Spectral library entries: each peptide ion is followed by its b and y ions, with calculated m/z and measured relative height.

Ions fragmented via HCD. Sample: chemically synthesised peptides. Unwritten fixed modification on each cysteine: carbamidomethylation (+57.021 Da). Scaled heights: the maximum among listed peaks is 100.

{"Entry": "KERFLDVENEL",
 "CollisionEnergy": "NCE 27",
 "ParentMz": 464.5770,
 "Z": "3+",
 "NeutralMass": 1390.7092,
 "mz": [132.102, 337.703, 395.216, 444.751, 509.272, 566.293, 630.815, 674.398, 789.425, 888.494, 1017.536, 1131.579],
 "y": [75, 3, 19, 51, 57, 100, 92, 7, 17, 11, 19, 7],
 "ann": ["y1", "b5(2+)", "b6(2+)", "b7(2+)", "b8(2+)", "b9(2+)", "b10(2+)", "b5", "b6", "b7", "b8", "b9"]}

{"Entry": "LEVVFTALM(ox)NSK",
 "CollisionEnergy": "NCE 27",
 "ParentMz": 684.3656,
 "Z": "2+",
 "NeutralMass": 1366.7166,
 "mz": [147.113, 234.145, 243.134, 342.202, 348.188, 441.271, 464.234, 495.223, 563.302, 588.339, 608.307, 679.344, 689.387, 760.424, 780.392, 927.460, 1026.529, 1125.597, 1254.640],
 "y": [2, 2, 100, 72, 7, 16, 5, 12, 2, 4, 18, 24, 2, 2, 47, 81, 38, 23, 2],
 "ann": ["y1", "y2", "b2", "b3", "y3", "b4", "y8(2+)", "y4", "y10(2+)", "b5", "y5", "y6", "b6", "b7", "y7", "y8", "y9", "y10", "y11"]}

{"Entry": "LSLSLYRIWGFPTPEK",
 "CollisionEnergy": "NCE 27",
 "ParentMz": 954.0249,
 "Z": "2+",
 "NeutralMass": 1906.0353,
 "mz": [147.113, 201.123, 276.155, 373.208, 401.239, 474.256, 571.309, 717.401, 718.377, 753.909, 775.398, 797.425, 833.488, 853.967, 880.972, 897.483, 946.572, 961.478, 1074.562, 1132.651, 1189.673, 1230.663, 1336.741, 1393.726, 1433.794, 1534.842, 1593.842, 1760.937],
 "y": [15, 4, 3, 100, 2, 4, 49, 2, 10, 3, 23, 6, 8, 6, 3, 6, 14, 12, 6, 20, 12, 5, 53, 5, 2, 39, 3, 5],
 "ann": ["y1", "b2", "y2", "y3", "b4", "y4", "y5", "b12(2+)", "y6", "y12(2+)", "y7", "y13(2+)", "b7", "y14(2+)", "b15(2+)", "y15(2+)", "b8", "y8", "y9", "b9", "b10", "y10", "b11", "y11", "b12", "b13", "y13", "b15"]}

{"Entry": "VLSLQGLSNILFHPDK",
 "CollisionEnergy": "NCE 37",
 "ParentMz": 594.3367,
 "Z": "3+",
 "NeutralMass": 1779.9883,
 "mz": [147.113, 213.160, 262.140, 300.192, 359.193, 496.251, 535.785, 541.334, 592.327, 598.356, 620.838, 643.320, 684.867, 741.409, 756.404, 784.925, 869.488, 983.531, 1070.563, 1183.647, 1240.668, 1368.727],
 "y": [13, 43, 14, 17, 100, 37, 3, 3, 3, 6, 4, 35, 3, 3, 50, 1, 16, 15, 37, 10, 33, 5],
 "ann": ["y1", "b2", "y2", "b3", "y3", "y4", "y9(2+)", "b5", "y10(2+)", "b6", "y11(2+)", "y5", "y12(2+)", "y13(2+)", "y6", "y14(2+)", "y7", "y8", "y9", "y10", "y11", "y12"]}

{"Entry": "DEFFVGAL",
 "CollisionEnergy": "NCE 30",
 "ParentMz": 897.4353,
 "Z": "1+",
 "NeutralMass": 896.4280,
 "mz": [132.102, 203.139, 245.077, 260.160, 359.229, 392.145, 506.297, 539.214, 638.282, 695.304],
 "y": [3, 6, 56, 4, 6, 100, 2, 22, 2, 2],
 "ann": ["y1", "y2", "b2", "y3", "y4", "b3", "y5", "b4", "b5", "b6"]}

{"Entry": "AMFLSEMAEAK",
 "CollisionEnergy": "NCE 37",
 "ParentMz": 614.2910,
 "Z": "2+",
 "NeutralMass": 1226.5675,
 "mz": [147.113, 203.085, 218.150, 347.193, 350.153, 418.230, 549.270, 550.269, 678.313, 679.312, 765.345, 878.429, 1025.497],
 "y": [12, 79, 31, 18, 27, 29, 28, 5, 17, 7, 100, 42, 33],
 "ann": ["y1", "b2", "y2", "y3", "b3", "y4", "y5", "b5", "y6", "b6", "y7", "y8", "y9"]}

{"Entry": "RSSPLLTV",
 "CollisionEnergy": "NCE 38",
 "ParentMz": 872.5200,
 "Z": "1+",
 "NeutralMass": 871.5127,
 "mz": [118.086, 219.134, 244.140, 331.172, 541.309, 542.355, 654.393, 755.441],
 "y": [11, 64, 48, 100, 36, 34, 66, 68],
 "ann": ["y1", "y2", "b2", "b3", "b5", "y5", "b6", "b7"]}

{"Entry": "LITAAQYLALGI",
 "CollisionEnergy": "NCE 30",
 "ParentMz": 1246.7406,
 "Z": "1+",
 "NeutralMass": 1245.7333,
 "mz": [227.175, 328.223, 399.260, 470.297, 598.356, 761.419, 874.503, 945.540],
 "y": [12, 15, 19, 40, 42, 100, 35, 50],
 "ann": ["b2", "b3", "b4", "b5", "b6", "b7", "b8", "b9"]}

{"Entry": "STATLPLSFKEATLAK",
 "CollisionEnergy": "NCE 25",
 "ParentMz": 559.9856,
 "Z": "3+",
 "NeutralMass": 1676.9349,
 "mz": [147.113, 189.087, 218.150, 260.124, 361.172, 497.782, 554.324, 602.850, 632.361, 659.392, 709.916, 745.435, 795.959, 907.525, 994.557, 1204.694],
 "y": [1, 21, 1, 1, 2, 1, 35, 50, 1, 19, 39, 100, 3, 1, 2, 4],
 "ann": ["y1", "b2", "y2", "b3", "b4", "y9(2+)", "y10(2+)", "y11(2+)", "y6", "y12(2+)", "y13(2+)", "y14(2+)", "y15(2+)", "y8", "y9", "y11"]}